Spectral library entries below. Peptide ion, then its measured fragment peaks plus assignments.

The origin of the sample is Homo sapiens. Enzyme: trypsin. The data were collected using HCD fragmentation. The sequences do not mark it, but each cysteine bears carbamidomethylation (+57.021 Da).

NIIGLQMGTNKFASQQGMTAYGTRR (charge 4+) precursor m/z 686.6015
101.071, int 10 (imm. Q)
120.081, int 3 (imm. F)
129.102, int 4
131.118, int 2
136.075, int 2 (imm. Y)
137.116, int 3
141.102, int 6
143.118, int 10 (int. IG-28)
155.117, int 11
171.112, int 9 (int. IG)
175.119, int 6 (y1)
183.113, int 13
185.128, int 3
187.144, int 12
199.181, int 9 (int. II-28)
200.139, int 100 (a2)
215.139, int 4
217.136, int 3
226.118, int 2
227.175, int 4 (int. II)
228.134, int 35 (b2)
242.149, int 6 (int. LQ)
245.129, int 3
272.176, int 4
282.180, int 3
284.196, int 4 (int. IIG)
299.171, int 10 (int. GLQ)
301.223, int 3
313.187, int 2
341.218, int 6 (b3)
355.234, int 2
412.255, int 3 (int. IGLQ)
605.974, int 3 (y16^3+)
658.659, int 3 (y18^3+)
661.827, int 2
667.340, int 2
678.327, int 4 (y12^2+)
688.374, int 4
688.682, int 3
702.338, int 4 (y19^3+)
713.846, int 5 (y13^2+)
717.348, int 2
739.022, int 4
739.352, int 10
745.024, int 4 (y20^3+)
761.375, int 4
782.721, int 3 (y21^3+)
787.380, int 7 (y14^2+)
796.055, int 3
801.728, int 14 (y22^3+)
817.917, int 2
833.750, int 3
839.421, int 12 (y23^3+)
851.427, int 3 (y15^2+)
853.435, int 3
908.452, int 3 (y16^2+)
908.951, int 4 (y16^2+ isotope)
917.471, int 2
958.973, int 2 (y17^2+)
987.484, int 12 (y18^2+)
1053.007, int 10 (y19^2+)
1108.527, int 2 (y20-17^2+)
1117.035, int 4 (y20^2+)
1155.625, int 2
Reliability: secure, 99%

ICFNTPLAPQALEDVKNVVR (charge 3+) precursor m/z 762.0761
101.071, int 10 (imm. Q)
120.081, int 41 (imm. F)
129.102, int 11
131.118, int 29
136.076, int 10
137.117, int 17
143.118, int 9
157.133, int 10 (int. LA-28)
173.129, int 11
175.119, int 17 (y1)
183.149, int 18 (int. PL-28)
185.128, int 10 (int. LA)
199.181, int 20
201.124, int 14
211.144, int 21 (int. PL)
215.139, int 10
216.098, int 12 (int. NT)
217.135, int 11
223.108, int 10
226.119, int 13 (int. PQ)
227.176, int 13
246.127, int 18 (a2)
257.097, int 15
262.119, int 11 (int. FN)
270.181, int 10
274.122, int 72 (b2)
280.112, int 14 (int. CF-28)
282.181, int 26 (int. PLA)
308.107, int 10 (int. CF)
330.184, int 10
363.166, int 11 (int. FNT)
380.146, int 15
487.299, int 10 (y4)
549.339, int 15
611.342, int 12
626.333, int 9
627.328, int 11
684.386, int 84 (y12^2+)
698.425, int 10
714.477, int 10
719.905, int 39 (y13^2+)
764.051, int 13
805.406, int 12
824.974, int 100 (y15^2+)
829.502, int 10
840.932, int 11
864.460, int 17
875.501, int 20 (y16^2+)
876.470, int 15
901.420, int 9
914.492, int 12
924.009, int 12 (y17-17^2+)
924.502, int 16 (y17-17^2+ isotope)
933.016, int 10
958.533, int 26 (y8)
966.528, int 17
997.541, int 12 (y18-17^2+)
998.516, int 28
999.505, int 13
1006.055, int 22 (y18^2+)
1071.619, int 15 (y9)
1142.652, int 15 (y10)
1367.767, int 78 (y12)
1438.801, int 12 (y13)
Reliability: secure, 99%

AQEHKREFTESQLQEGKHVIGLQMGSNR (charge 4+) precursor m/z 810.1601
110.071, int 22 (imm. H)
129.102, int 13
175.119, int 9 (y1)
183.076, int 14 (b2-17)
185.127, int 13
200.102, int 25 (b2)
209.139, int 11 (int. HV-28)
231.123, int 12
237.134, int 13 (int. HV)
288.155, int 8
433.214, int 28 (y4)
466.203, int 8 (b4)
513.759, int 12 (b8^2+)
564.256, int 38 (y5)
564.784, int 8
606.318, int 33 (y11^2+)
628.803, int 26 (b10^2+)
672.319, int 15 (b11^2+)
680.832, int 8
692.312, int 34 (y6)
698.876, int 13 (y13^2+)
710.344, int 11
716.018, int 46
722.021, int 17 (b18^3+)
727.343, int 10 (b12-18^2+)
727.840, int 11 (b12-17^2+)
736.347, int 31 (b12^2+)
745.713, int 16
749.373, int 11
755.043, int 51 (b19^3+)
763.397, int 9 (y14^2+)
783.412, int 10
792.400, int 10 (y27^4+)
792.735, int 26 (b20^3+)
792.891, int 26 (b13^2+)
801.405, int 11
801.646, int 9
805.401, int 18 (y7)
805.652, int 10 (parent-18^4+)
805.908, int 31 (parent-17^4+)
806.158, int 40 (parent-17^4+ isotope)
806.402, int 42 (parent-17^4+ 2nd isotope)
806.649, int 22 (parent-17^4+ 3rd isotope)
812.077, int 10
818.916, int 13 (y15-17^2+)
827.424, int 12 (y15^2+)
849.440, int 14 (b22^3+)
856.919, int 16 (b14^2+)
862.418, int 100 (y8)
882.447, int 8
883.967, int 19 (y16^2+)
892.123, int 8 (b23^3+)
892.462, int 15 (b23^3+ isotope)
921.440, int 17 (b15^2+)
958.471, int 8 (y9-17)
970.505, int 11
975.502, int 94 (y9)
991.513, int 13 (y18^2+)
1013.520, int 13
1013.835, int 19
1013.999, int 12 (b17^2+)
1073.526, int 9 (b18-18^2+)
1074.568, int 36 (y10)
1211.629, int 15 (y11)
Reliability: secure, 99%

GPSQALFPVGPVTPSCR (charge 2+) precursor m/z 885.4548
120.081, int 4 (imm. F)
127.086, int 6 (a2)
129.102, int 6 (int. VG-28)
130.086, int 4
133.043, int 4 (imm. C(cam))
141.102, int 4
147.113, int 5
155.082, int 5 (b2)
157.097, int 3 (int. VG)
169.097, int 6
173.128, int 10 (int. VT-28)
175.119, int 13 (y1)
185.092, int 4 (int. PS)
185.165, int 7
201.124, int 4 (int. VT)
224.103, int 5 (b3-18)
238.118, int 9
242.113, int 6 (b3)
246.127, int 5
259.140, int 6
260.197, int 5
290.146, int 6
295.140, int 5 (int. PSQ-18)
301.133, int 5
313.150, int 9 (int. PSQ)
313.186, int 5 (int. QAL)
329.127, int 41
351.202, int 10 (int. PVGP)
352.161, int 5 (b4-18)
370.172, int 6 (b4)
384.187, int 6 (int. PSQA)
399.280, int 3
414.217, int 4
423.198, int 4 (b5-18)
424.182, int 8 (b5-17)
427.274, int 4
441.208, int 5 (b5)
442.211, int 13
502.207, int 5 (y4-17)
509.272, int 5
519.232, int 12 (y4)
537.270, int 4 (b6-17)
541.278, int 4
554.291, int 5 (b6)
620.279, int 3 (y5)
656.339, int 4
816.403, int 10 (y7)
873.423, int 16 (y8)
877.389, int 5
933.478, int 7
972.485, int 3 (y9)
1014.446, int 8
1020.506, int 5
1052.527, int 5 (y10-17)
1069.544, int 100 (y10)
1117.562, int 100
1127.531, int 4
1216.613, int 37 (y11)
1230.643, int 10
1329.694, int 19 (y12)
1390.677, int 8
1400.734, int 10 (y13)
1461.707, int 4
1558.769, int 8
Reliability: secure, 99%

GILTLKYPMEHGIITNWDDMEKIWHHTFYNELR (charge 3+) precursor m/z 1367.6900
110.072, int 9 (imm. H)
124.088, int 26
129.103, int 100
136.076, int 7 (imm. Y)
143.118, int 48 (a2)
171.113, int 45 (b2)
175.119, int 26 (y1)
187.145, int 17 (int. LT-28)
197.129, int 23 (int. LT-18)
211.180, int 11
215.140, int 35 (int. LT)
239.176, int 21
242.187, int 21 (int. LK)
254.150, int 14
272.161, int 11
284.198, int 37 (b3)
288.204, int 38 (y2)
310.214, int 15
322.218, int 8
339.239, int 8
340.226, int 9
343.237, int 8 (int. TLK)
352.262, int 12
357.251, int 13 (a4)
367.235, int 100 (b4-18)
385.245, int 63 (b4)
435.297, int 11
452.323, int 12
453.313, int 9
470.334, int 14 (a5)
480.319, int 33 (b5-18)
491.264, int 13
498.331, int 15 (b5)
531.287, int 13 (y4)
548.285, int 10
575.357, int 7
619.382, int 7
633.371, int 7
654.328, int 8
661.368, int 16
694.352, int 14 (y5)
760.442, int 18
761.494, int 10 (a7)
771.478, int 27 (b7-18)
789.488, int 58 (b7)
822.431, int 8 (y12^2+)
824.424, int 7
841.420, int 23 (y6)
928.977, int 8
942.470, int 39 (y7)
1079.529, int 62 (y8)
1216.588, int 47 (y9)
1276.630, int 10
1279.741, int 8
1402.670, int 41 (y10)
1454.222, int 7
1515.748, int 15 (y11)
1615.271, int 13
1623.776, int 21
1643.842, int 8 (y12)
1656.271, int 12
1705.319, int 7
1855.912, int 11
1971.988, int 8
Reliability: probable, 90%